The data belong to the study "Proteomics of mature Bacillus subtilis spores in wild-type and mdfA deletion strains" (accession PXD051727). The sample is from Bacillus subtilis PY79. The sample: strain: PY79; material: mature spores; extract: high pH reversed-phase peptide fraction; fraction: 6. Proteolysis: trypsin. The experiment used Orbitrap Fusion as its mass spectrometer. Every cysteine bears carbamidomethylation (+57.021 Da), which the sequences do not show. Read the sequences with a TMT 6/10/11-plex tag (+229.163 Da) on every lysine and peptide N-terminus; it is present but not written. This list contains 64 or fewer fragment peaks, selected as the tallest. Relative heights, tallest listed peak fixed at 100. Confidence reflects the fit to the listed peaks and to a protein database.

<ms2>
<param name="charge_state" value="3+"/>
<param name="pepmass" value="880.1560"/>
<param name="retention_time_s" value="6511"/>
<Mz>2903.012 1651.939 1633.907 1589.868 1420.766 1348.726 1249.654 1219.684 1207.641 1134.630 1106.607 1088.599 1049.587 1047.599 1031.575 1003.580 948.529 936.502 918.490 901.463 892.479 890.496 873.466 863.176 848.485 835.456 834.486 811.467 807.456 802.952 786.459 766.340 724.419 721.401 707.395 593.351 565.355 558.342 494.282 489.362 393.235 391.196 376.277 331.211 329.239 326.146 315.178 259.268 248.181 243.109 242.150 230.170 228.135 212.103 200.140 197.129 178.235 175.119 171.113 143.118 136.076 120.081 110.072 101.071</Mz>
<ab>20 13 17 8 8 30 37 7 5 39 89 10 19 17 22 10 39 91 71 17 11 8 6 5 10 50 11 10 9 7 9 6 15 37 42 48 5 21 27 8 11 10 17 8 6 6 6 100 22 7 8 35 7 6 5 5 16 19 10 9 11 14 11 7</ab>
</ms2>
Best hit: YTVNQTIGLAVDSVNIYVQGVR
Confidence in the match: 0.99
Mods: only the fixed ones
Formula: C115[13C]4H193N30[15N]O36
Error: +5.0 ppm
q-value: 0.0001
From protein: Uncharacterized protein YloU (yloU, O34318)
Protein positions: 95-116
Neutral mass: 2637.446 Da
Annotated peaks: [(175.119, "y1 +R"), (331.211, "y3 +GV"), (558.342, "y5 +VQ"), (721.401, "y6 +Y"), (834.486, "y7 +I"), (948.529, "y8 +N"), (1047.599, "y9 +V"), (1134.630, "y10 +S"), (1249.654, "y11 +D"), (1348.726, "y12 +V"), (1589.868, "y15 +GLA"), (393.235, "b1 +Y"), (494.282, "b2 +T"), (593.351, "b3 +V"), (707.395, "b4 +N"), (835.456, "b5 +Q"), (936.502, "b6 +T"), (1049.587, "b7 +I"), (1106.607, "b8 +G"), (1219.684, "b9 +L"), (918.490, "b6-H2O"), (1031.575, "b7-H2O"), (1088.599, "b8-H2O"), (565.355, "a3"), (807.456, "a5"), (143.118, "int(IG-CO)"), (171.113, "int(IG)"), (200.140, "int(NI-CO)"), (228.135, "int(NI)"), (242.150, "int(GLA)"), (243.109, "int(NQ)"), (391.196, "int(NIY)"), (101.071, "immonium Q"), (136.076, "immonium Y"), (230.170, "tag ion")]